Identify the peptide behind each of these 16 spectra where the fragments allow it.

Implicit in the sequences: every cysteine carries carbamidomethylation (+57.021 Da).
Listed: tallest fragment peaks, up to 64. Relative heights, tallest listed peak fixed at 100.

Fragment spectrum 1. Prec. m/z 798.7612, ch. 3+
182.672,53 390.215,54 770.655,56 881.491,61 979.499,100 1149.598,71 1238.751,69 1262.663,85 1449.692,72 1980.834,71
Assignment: LGIADYTVLDALAVAFTGDKANR
Certainty: uncertain
Measured neutral mass: 2393.262 Da
Ions assigned:
182.672,53(?) 390.215,54(?) 770.655,56(?) 881.491,61(y17++) 979.499,100(y9) 1149.598,71(y11) 1238.751,69(?) 1262.663,85(y12) 1449.692,72(?) 1980.834,71(?)

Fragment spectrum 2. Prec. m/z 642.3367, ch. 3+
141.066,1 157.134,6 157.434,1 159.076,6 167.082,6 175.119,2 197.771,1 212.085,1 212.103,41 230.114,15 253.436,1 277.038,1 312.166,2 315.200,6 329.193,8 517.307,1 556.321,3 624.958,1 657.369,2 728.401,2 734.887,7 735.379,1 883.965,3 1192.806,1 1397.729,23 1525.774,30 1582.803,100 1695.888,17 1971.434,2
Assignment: ASALGGAGGGDRNLASQIPGR
Certainty: secure
Mods: none
Organism: Nitrososphaera viennensis
Measured neutral mass: 1923.988 Da
Ions assigned:
141.066,1(b2-H2O) 157.134,6(?) 157.434,1(?) 159.076,6(b2) 167.082,6(?) 175.119,2(y1) 197.771,1(?) 212.085,1(?) 212.103,41(b3-H2O) 230.114,15(b3) 253.436,1(?) 277.038,1(?) 312.166,2(y3-NH3) 315.200,6(?) 329.193,8(y3) 517.307,1(?) 556.321,3(y10++) 624.958,1(?) 657.369,2(y6) 728.401,2(y7) 734.887,7(y15++) 735.379,1(?) 883.965,3(y19++) 1192.806,1(?) 1397.729,23(y14) 1525.774,30(y16) 1582.803,100(y17) 1695.888,17(y18) 1971.434,2(?)

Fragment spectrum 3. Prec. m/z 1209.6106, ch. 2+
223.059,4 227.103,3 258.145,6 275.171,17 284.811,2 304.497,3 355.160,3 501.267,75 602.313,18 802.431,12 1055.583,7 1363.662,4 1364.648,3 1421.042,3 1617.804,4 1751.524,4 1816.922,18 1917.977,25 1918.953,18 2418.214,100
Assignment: IFDTTLRDGEQSPGVTVTPEQK
Certainty: uncertain
Measured neutral mass: 2417.207 Da
Ions assigned:
223.059,4(?) 227.103,3(int(PE)) 258.145,6(y2-NH3) 275.171,17(y2) 284.811,2(?) 304.497,3(?) 355.160,3(?) 501.267,75(y4) 602.313,18(y5) 802.431,12(y7) 1055.583,7(y10) 1363.662,4(b12) 1364.648,3(?) 1421.042,3(?) 1617.804,4(?) 1751.524,4(?) 1816.922,18(b17) 1917.977,25(b18) 1918.953,18(?) 2418.214,100(precursor)

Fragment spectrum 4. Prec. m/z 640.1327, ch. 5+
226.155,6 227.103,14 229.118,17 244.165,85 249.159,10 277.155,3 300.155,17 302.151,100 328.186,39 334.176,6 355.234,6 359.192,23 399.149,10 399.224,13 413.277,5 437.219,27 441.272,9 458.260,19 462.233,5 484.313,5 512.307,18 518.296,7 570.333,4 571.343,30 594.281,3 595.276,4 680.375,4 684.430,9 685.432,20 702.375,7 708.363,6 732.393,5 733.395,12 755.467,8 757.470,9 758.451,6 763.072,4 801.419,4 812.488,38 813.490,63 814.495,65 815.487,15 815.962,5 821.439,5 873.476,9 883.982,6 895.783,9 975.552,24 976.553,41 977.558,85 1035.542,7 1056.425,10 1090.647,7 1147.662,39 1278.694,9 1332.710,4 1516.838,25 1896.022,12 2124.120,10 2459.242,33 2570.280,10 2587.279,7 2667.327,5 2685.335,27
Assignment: LVDIAPEGDYDIEHIIATTEKDGNKAQLK
Certainty: secure
Mods: none
Organism: Nitrososphaera viennensis
Measured neutral mass: 3195.627 Da
Ions assigned:
226.155,6(?) 227.103,14(?) 229.118,17(?) 244.165,85(?) 249.159,10(?) 277.155,3(?) 300.155,17(int(DIA)) 302.151,100(?) 328.186,39(b3) 334.176,6(?) 355.234,6(?) 359.192,23(int(TEK)) 399.149,10(int(PEGD)) 399.224,13(int(VDIA)) 413.277,5(a4) 437.219,27(?) 441.272,9(b4) 458.260,19(?) 462.233,5(?) 484.313,5(a5) 512.307,18(b5) 518.296,7(?) 570.333,4(?) 571.343,30(?) 594.281,3(?) 595.276,4(?) 680.375,4(?) 684.430,9(?) 685.432,20(?) 702.375,7(y13++) 708.363,6(?) 732.393,5(?) 733.395,12(?) 755.467,8(?) 757.470,9(?) 758.451,6(y7) 763.072,4(y20+++) 801.419,4(y21+++) 812.488,38(?) 813.490,63(?) 814.495,65(?) 815.487,15(?) 815.962,5(?) 821.439,5(?) 873.476,9(y8) 883.982,6(y16++) 895.783,9(y24+++) 975.552,24(?) 976.553,41(?) 977.558,85(?) 1035.542,7(?) 1056.425,10(?) 1090.647,7(?) 1147.662,39(?) 1278.694,9(?) 1332.710,4(y12) 1516.838,25(y14) 1896.022,12(y17) 2124.120,10(y19) 2459.242,33(y22) 2570.280,10(y23-H2O) 2587.279,7(?) 2667.327,5(y24-H2O) 2685.335,27(y24)

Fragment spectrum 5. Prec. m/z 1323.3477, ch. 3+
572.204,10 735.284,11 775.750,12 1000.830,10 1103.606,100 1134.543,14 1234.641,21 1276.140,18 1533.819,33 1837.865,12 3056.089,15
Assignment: CLDIIREAYKNNNNYDLVLLDIAMPQFSGLDVLK
Certainty: uncertain
Measured neutral mass: 3967.021 Da
Ions assigned:
572.204,10(?) 735.284,11(?) 775.750,12(?) 1000.830,10(?) 1103.606,100(y10) 1134.543,14(b9) 1234.641,21(y11) 1276.140,18(?) 1533.819,33(y14) 1837.865,12(?) 3056.089,15(?)

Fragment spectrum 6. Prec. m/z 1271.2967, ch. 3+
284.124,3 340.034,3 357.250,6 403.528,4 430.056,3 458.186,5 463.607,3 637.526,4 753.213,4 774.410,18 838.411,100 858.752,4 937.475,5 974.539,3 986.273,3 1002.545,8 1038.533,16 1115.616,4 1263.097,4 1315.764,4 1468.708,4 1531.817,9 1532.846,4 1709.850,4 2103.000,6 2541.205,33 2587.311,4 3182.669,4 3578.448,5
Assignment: ASTTDVSKVILTVTDPSADSNPGSTDTITVPAFQM[+15.9949]TK
Certainty: probable
Mods: oxidation on M35
Organism: Nitrososphaera viennensis
Measured neutral mass: 3810.868 Da
Ions assigned:
284.124,3(?) 340.034,3(?) 357.250,6(?) 403.528,4(?) 430.056,3(?) 458.186,5(b5-H2O) 463.607,3(?) 637.526,4(?) 753.213,4(?) 774.410,18(y7-CH4SO) 838.411,100(y7) 858.752,4(?) 937.475,5(y8) 974.539,3(?) 986.273,3(?) 1002.545,8(b10) 1038.533,16(y9) 1115.616,4(b11) 1263.097,4(?) 1315.764,4(b13) 1468.708,4(y13) 1531.817,9(b15) 1532.846,4(?) 1709.850,4(y16) 2103.000,6(?) 2541.205,33(?) 2587.311,4(?) 3182.669,4(?) 3578.448,5(?)

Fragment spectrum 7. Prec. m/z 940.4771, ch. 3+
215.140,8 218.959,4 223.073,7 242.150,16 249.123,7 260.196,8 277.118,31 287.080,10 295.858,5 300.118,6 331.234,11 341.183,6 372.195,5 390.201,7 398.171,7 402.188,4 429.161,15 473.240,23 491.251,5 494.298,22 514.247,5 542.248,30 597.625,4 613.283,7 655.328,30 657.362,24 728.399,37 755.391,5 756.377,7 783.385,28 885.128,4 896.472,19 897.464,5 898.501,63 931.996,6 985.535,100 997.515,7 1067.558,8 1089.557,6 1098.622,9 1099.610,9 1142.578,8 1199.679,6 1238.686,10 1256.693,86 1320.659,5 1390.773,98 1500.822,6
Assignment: GIAPDSEIITYCGSVGTLSGLAYYALK
Certainty: secure
Mods: only the fixed ones
Organism: Nitrososphaera viennensis
Measured neutral mass: 2818.409 Da
Ions assigned:
215.140,8(int(IT)) 218.959,4(?) 223.073,7(?) 242.150,16(b3) 249.123,7(?) 260.196,8(y2) 277.118,31(?) 287.080,10(?) 295.858,5(?) 300.118,6(int(PDS)) 331.234,11(y3) 341.183,6(?) 372.195,5(?) 390.201,7(?) 398.171,7(int(AYY)) 402.188,4(?) 429.161,15(int(PDSE)) 473.240,23(?) 491.251,5(?) 494.298,22(y4) 514.247,5(?) 542.248,30(int(PDSEI)) 597.625,4(?) 613.283,7(?) 655.328,30(int(PDSEII)) 657.362,24(y5) 728.399,37(y6) 755.391,5(a8) 756.377,7(?) 783.385,28(b8) 885.128,4(?) 896.472,19(b9) 897.464,5(?) 898.501,63(y8) 931.996,6(?) 985.535,100(y9) 997.515,7(b10) 1067.558,8(?) 1089.557,6(?) 1098.622,9(y10) 1099.610,9(?) 1142.578,8(b11-H2O) 1199.679,6(y11) 1238.686,10(y12-H2O) 1256.693,86(y12) 1320.659,5(?) 1390.773,98(?) 1500.822,6(?)

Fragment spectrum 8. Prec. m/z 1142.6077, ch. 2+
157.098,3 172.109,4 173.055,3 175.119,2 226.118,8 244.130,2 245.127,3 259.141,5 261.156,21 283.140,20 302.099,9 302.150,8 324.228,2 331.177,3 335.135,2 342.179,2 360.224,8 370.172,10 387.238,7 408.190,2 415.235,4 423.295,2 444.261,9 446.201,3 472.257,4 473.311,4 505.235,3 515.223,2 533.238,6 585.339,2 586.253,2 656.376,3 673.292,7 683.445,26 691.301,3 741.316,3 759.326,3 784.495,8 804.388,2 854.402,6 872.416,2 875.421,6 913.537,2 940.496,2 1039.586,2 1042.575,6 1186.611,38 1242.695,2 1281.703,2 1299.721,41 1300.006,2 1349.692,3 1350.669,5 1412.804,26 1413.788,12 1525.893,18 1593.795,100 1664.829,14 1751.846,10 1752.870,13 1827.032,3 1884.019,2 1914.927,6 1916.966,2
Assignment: GDEVGPGFILGTVEETPLLVNK
Certainty: secure
Mods: none
Organism: Nitrososphaera viennensis
Measured neutral mass: 2283.201 Da
Ions assigned:
157.098,3(?) 172.109,4(?) 173.055,3(b2) 175.119,2(?) 226.118,8(?) 244.130,2(y2-NH3) 245.127,3(?) 259.141,5(?) 261.156,21(y2) 283.140,20(?) 302.099,9(b3) 302.150,8(int(PGF)) 324.228,2(int(PLL)) 331.177,3(?) 335.135,2(?) 342.179,2(?) 360.224,8(y3) 370.172,10(?) 387.238,7(?) 408.190,2(?) 415.235,4(int(PGFI)) 423.295,2(int(PLLV)) 444.261,9(?) 446.201,3(?) 472.257,4(?) 473.311,4(y4) 505.235,3(?) 515.223,2(?) 533.238,6(?) 585.339,2(int(PGFILG)) 586.253,2(?) 656.376,3(?) 673.292,7(?) 683.445,26(y6) 691.301,3(?) 741.316,3(b8-H2O) 759.326,3(b8) 784.495,8(y7) 804.388,2(?) 854.402,6(b9-H2O) 872.416,2(b9) 875.421,6(?) 913.537,2(y8) 940.496,2(?) 1039.586,2(?) 1042.575,6(y9) 1186.611,38(?) 1242.695,2(y11) 1281.703,2(y12-H2O) 1299.721,41(y12) 1300.006,2(?) 1349.692,3(?) 1350.669,5(?) 1412.804,26(y13) 1413.788,12(?) 1525.893,18(y14) 1593.795,100(?) 1664.829,14(?) 1751.846,10(?) 1752.870,13(?) 1827.032,3(y17) 1884.019,2(?) 1914.927,6(?) 1916.966,2(?)

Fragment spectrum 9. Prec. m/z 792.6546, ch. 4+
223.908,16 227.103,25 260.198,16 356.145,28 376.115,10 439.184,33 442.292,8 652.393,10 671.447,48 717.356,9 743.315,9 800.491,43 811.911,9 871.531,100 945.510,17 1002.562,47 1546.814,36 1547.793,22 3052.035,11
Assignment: IKFNLSGANLDMELPEETYMAEGLQIIK
Certainty: probable
Mods: none
Organism: Nitrososphaera viennensis
Measured neutral mass: 3166.589 Da
Ions assigned:
223.908,16(?) 227.103,25(int(PE)) 260.198,16(y2) 356.145,28(int(PEE)) 376.115,10(int(DME)) 439.184,33(?) 442.292,8(?) 652.393,10(?) 671.447,48(y6) 717.356,9(b13++) 743.315,9(?) 800.491,43(y7) 811.911,9(?) 871.531,100(y8) 945.510,17(b9) 1002.562,47(y9) 1546.814,36(b14) 1547.793,22(?) 3052.035,11(?)

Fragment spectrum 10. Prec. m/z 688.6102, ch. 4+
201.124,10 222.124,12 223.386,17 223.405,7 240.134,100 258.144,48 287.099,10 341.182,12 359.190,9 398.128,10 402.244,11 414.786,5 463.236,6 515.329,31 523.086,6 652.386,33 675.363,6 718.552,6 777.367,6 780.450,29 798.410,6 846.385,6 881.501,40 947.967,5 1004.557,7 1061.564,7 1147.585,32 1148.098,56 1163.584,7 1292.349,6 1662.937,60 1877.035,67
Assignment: EKTVGDNMDVTVLRDGQLQHIQVR
Certainty: secure
Mods: none
Organism: Nitrososphaera viennensis
Measured neutral mass: 2750.412 Da
Ions assigned:
201.124,10(int(TV)) 222.124,12(?) 223.386,17(?) 223.405,7(?) 240.134,100(b2-H2O) 258.144,48(b2) 287.099,10(int(GDN)) 341.182,12(b3-H2O) 359.190,9(b3) 398.128,10(?) 402.244,11(y3) 414.786,5(?) 463.236,6(?) 515.329,31(y4) 523.086,6(?) 652.386,33(y5) 675.363,6(y11++) 718.552,6(?) 777.367,6(?) 780.450,29(y6) 798.410,6(y21+++) 846.385,6(?) 881.501,40(y15++) 947.967,5(?) 1004.557,7(y17++) 1061.564,7(y18++) 1147.585,32(y20++) 1148.098,56(?) 1163.584,7(?) 1292.349,6(?) 1662.937,60(y14) 1877.035,67(y16)

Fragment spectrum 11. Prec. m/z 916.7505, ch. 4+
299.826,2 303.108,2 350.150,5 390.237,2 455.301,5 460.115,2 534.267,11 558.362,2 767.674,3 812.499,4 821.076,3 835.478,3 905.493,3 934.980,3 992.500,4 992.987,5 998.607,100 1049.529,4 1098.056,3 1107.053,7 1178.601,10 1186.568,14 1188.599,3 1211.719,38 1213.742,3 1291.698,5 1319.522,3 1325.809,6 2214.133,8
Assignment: KTPHIADMRPGGTYVMLDLDKIGGVPVIMNALLK
Certainty: uncertain
Measured neutral mass: 3662.973 Da
Ions assigned:
299.826,2(?) 303.108,2(?) 350.150,5(?) 390.237,2(?) 455.301,5(?) 460.115,2(?) 534.267,11(int(PHIAD)) 558.362,2(y5) 767.674,3(?) 812.499,4(?) 821.076,3(?) 835.478,3(?) 905.493,3(?) 934.980,3(b17++) 992.500,4(b18++) 992.987,5(?) 998.607,100(y9) 1049.529,4(?) 1098.056,3(?) 1107.053,7(?) 1178.601,10(?) 1186.568,14(?) 1188.599,3(?) 1211.719,38(y12) 1213.742,3(?) 1291.698,5(?) 1319.522,3(?) 1325.809,6(?) 2214.133,8(?)

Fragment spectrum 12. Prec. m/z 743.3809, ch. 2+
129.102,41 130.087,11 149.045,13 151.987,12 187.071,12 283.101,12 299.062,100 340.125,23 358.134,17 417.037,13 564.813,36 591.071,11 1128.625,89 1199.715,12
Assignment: GGGGEPSGELADAIKK
Certainty: uncertain
Measured neutral mass: 1484.747 Da
Ions assigned:
129.102,41(y1-H2O) 130.087,11(y1-NH3) 149.045,13(?) 151.987,12(?) 187.071,12(int(GE)) 283.101,12(?) 299.062,100(?) 340.125,23(b5-H2O) 358.134,17(b5) 417.037,13(?) 564.813,36(y11++) 591.071,11(?) 1128.625,89(y11) 1199.715,12(?)

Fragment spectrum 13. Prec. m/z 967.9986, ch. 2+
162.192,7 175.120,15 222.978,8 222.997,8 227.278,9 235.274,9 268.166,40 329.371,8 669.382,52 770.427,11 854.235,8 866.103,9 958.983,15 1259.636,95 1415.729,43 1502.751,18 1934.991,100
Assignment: ATIFSGVGCSGKTPHFIR
Certainty: probable
Mods: only the fixed ones
Organism: Nitrososphaera viennensis
Measured neutral mass: 1933.983 Da
Ions assigned:
162.192,7(?) 175.120,15(y1) 222.978,8(?) 222.997,8(?) 227.278,9(?) 235.274,9(?) 268.166,40(b3-H2O) 329.371,8(?) 669.382,52(y5) 770.427,11(y6) 854.235,8(?) 866.103,9(?) 958.983,15(precursor-H2O++) 1259.636,95(y11) 1415.729,43(y13) 1502.751,18(y14) 1934.991,100(precursor)

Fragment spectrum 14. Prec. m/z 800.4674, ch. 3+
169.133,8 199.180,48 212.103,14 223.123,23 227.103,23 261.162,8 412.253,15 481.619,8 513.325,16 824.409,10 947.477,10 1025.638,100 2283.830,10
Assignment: ILPEINLEQPNIPAEILNKIK
Certainty: uncertain
Measured neutral mass: 2398.380 Da
Ions assigned:
169.133,8(?) 199.180,48(a2) 212.103,14(int(PN)) 223.123,23(?) 227.103,23(int(PE)) 261.162,8(?) 412.253,15(?) 481.619,8(?) 513.325,16(y9++) 824.409,10(?) 947.477,10(?) 1025.638,100(y9) 2283.830,10(?)

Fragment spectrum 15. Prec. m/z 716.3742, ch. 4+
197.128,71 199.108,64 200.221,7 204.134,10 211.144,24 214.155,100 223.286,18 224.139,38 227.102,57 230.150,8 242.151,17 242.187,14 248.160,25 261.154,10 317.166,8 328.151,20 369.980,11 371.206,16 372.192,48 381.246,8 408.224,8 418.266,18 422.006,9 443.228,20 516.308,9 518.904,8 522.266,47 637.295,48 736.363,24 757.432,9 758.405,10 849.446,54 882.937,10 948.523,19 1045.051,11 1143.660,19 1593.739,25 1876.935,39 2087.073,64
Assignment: QIFAMGKPILGICYGHQVLVDNFGGK
Certainty: probable
Mods: only the fixed ones
Organism: Nitrososphaera viennensis
Measured neutral mass: 2861.468 Da
Ions assigned:
197.128,71(?) 199.108,64(?) 200.221,7(?) 204.134,10(y2) 211.144,24(int(PI)) 214.155,100(a2) 223.286,18(?) 224.139,38(b2-H2O) 227.102,57(?) 230.150,8(?) 242.151,17(b2) 242.187,14(?) 248.160,25(?) 261.154,10(y3) 317.166,8(int(MGK)) 328.151,20(?) 369.980,11(?) 371.206,16(b3-H2O) 372.192,48(b3-NH3) 381.246,8(int(PILG)) 408.224,8(y4) 418.266,18(?) 422.006,9(?) 443.228,20(b4-NH3) 516.308,9(?) 518.904,8(?) 522.266,47(y5) 637.295,48(y6) 736.363,24(y7) 757.432,9(?) 758.405,10(b7-H2O) 849.446,54(y8) 882.937,10(?) 948.523,19(y9) 1045.051,11(?) 1143.660,19(?) 1593.739,25(y14) 1876.935,39(y17) 2087.073,64(y19)

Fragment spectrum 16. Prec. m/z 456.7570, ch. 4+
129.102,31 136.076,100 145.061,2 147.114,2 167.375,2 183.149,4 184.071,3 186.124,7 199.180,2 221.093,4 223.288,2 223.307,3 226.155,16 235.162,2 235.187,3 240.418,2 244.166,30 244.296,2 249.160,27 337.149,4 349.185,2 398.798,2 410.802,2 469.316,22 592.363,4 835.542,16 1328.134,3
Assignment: LYGSGYYGKPLGVPKPK
Certainty: probable
Mods: none
Organism: Nitrososphaera viennensis
Measured neutral mass: 1822.999 Da
Ions assigned:
129.102,31(y1-H2O) 136.076,100(immonium Y) 145.061,2(int(GS)) 147.114,2(y1) 167.375,2(?) 183.149,4(?) 184.071,3(?) 186.124,7(int(GK)) 199.180,2(?) 221.093,4(int(YG)) 223.288,2(?) 223.307,3(?) 226.155,16(y2-H2O) 235.162,2(y4++) 235.187,3(?) 240.418,2(?) 244.166,30(y2) 244.296,2(?) 249.160,27(a2) 337.149,4(?) 349.185,2(?) 398.798,2(?) 410.802,2(?) 469.316,22(y4) 592.363,4(y11++) 835.542,16(y8) 1328.134,3(?)

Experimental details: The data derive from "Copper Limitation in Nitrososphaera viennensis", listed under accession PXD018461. This sample is of Nitrososphaera viennensis EN76 origin. Digestion of the proteins employed trypsin. The experiment used Q Exactive Plus as its mass spectrometer. Processing: isotope clusters collapsed and converted to charge 1; other peaks left as measured.